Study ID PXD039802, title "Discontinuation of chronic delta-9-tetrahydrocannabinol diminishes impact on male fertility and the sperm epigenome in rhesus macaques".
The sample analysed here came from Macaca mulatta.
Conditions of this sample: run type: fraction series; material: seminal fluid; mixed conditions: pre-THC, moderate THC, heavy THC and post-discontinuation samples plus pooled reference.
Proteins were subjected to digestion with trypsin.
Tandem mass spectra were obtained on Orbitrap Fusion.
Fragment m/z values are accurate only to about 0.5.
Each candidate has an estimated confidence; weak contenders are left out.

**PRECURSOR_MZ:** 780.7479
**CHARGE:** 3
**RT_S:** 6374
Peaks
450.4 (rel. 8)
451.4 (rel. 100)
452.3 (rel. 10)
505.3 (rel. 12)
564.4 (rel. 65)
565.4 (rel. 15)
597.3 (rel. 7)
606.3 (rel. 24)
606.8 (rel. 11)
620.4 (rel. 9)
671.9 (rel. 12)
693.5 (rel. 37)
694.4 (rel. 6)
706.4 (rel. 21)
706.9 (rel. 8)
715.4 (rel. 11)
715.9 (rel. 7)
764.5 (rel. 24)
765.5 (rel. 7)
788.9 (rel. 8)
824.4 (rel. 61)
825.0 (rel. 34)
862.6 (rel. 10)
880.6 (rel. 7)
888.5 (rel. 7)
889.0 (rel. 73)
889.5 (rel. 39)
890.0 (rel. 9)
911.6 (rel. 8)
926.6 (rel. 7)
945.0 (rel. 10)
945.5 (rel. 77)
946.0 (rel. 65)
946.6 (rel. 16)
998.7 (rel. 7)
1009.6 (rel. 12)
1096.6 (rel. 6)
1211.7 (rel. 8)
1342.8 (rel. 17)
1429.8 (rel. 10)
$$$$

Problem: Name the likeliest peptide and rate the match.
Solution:
1. [TMTpro]-MALNQFSDMSFAEIK[TMTpro], probability 0.99

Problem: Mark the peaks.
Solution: 451.4 y1, 452.3 y1 M+1, 505.3 b6^2, 564.4 y2, 597.3 b8-H2O^2, 606.3 b8^2, 620.4 b3, 671.9 b9^2, 693.5 y3, 694.4 y3 M+1, 706.4 b10-H2O^2 or a4, 715.4 b10^2, 764.5 y4, 765.5 y4 M+1, 788.9 b11^2, 824.4 b12^2, 862.6 b5, 889.0 b13^2, 911.6 y5, 945.5 b14^2, 998.7 y6, 1009.6 b6, 1096.6 b7, 1211.7 b8, 1342.8 b9, 1429.8 b10

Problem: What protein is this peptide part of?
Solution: Pro-cathepsin H (CTSH, F6R7P5), residues 77 to 91 (not unique: other genes encoding it, 1).

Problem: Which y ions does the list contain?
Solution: y1, y2, y3, y4, y5 and y6.